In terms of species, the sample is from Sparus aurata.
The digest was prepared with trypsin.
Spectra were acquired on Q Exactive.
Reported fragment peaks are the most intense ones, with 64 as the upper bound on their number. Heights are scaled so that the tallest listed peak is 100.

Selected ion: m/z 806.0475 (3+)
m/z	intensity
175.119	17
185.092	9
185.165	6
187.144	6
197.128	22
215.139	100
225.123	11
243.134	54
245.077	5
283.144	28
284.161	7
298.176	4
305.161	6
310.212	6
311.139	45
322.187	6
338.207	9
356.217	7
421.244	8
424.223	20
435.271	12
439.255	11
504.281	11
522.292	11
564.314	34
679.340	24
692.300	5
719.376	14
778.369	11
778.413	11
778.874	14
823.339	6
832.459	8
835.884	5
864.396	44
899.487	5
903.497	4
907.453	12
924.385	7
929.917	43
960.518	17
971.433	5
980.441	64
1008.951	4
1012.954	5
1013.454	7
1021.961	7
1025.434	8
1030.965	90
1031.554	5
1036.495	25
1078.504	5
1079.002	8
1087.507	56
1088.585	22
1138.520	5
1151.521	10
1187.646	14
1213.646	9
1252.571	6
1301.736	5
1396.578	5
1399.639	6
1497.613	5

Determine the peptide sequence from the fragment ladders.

The precursor is at m/z 806.0475, its charge is 3+, and its neutral mass is 2415.121 Da.

The y series is read from the C-terminus and starts from water plus a proton (19.018):
y1 175.119: +156.101 = R
y2 322.187: +147.068 = F
y3 435.271: +113.084 = L/I
y4 564.314: +129.043 = E
y5 679.340: +115.026 = D
y6 778.413: +99.073 = V
y7 907.453: +129.040 = E
y8 1036.495: +129.042 = E
y9 1151.521: +115.026 = D
y10 1252.571: +101.050 = T
y11 1399.639: +147.068 = F
Final y -> MH+: 1016.49 = an unread stretch

Stepping through the b ions from the N-terminus, beginning from a proton (1.007):
b2 243.134: +242.127 = a mass that would fit E + L/I, or K + N
b3 356.217: +113.083 = L/I

Given the precursor mass, the b ion at 356.217 and the y ion at 1399.639 break bonds that are 661.28 apart: an unread stretch

Partial sequence: <242.127>L<661.28>FTDEEVDELFR. L is written for L/I.

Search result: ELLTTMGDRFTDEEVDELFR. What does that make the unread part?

242.127 Da is EL, whose residues add up to 242.127.
661.28 Da is TTMGDR, whose residues add up to 661.285.
Peptide mass: 2415.126 Da (calculated).

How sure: confident, 99%
Interpreted peaks: y1 (175.119) | a2 (215.139) | b2-H2O (225.123) | b2 (243.134) | DE internal (245.077) | y2-NH3 (305.161) | y2 (322.187) | b3-H2O (338.207) | b3 (356.217) | y3 (435.271) | b4-H2O (439.255) | y4 (564.314) | y5 (679.340) | y12^2+ (778.369) | y6 (778.413) | y12^2+ isotope (778.874) | y13^2+ (835.884) | y14^2+ (864.396) | y7 (907.453) | y15^2+ (929.917) | y16-H2O^2+ (971.433) | y16^2+ (980.441) | y17-H2O^2+ (1021.961) | y17^2+ (1030.965) | y8 (1036.495) | y18-H2O^2+ (1078.504) | y18-NH3^2+ (1079.002) | y18^2+ (1087.507) | y9 (1151.521) | y10 (1252.571) | y11 (1399.639)
Likely interfering peptide: YFLVGAGAIGC[Carbamidomethyl]ELLK [z=2] - b2 (311.139) | b3 (424.223) | y6 (719.376) | y7 (832.459) | y8 (903.497) | y9 (960.518) | y10 (1031.554) | y12 (1187.646)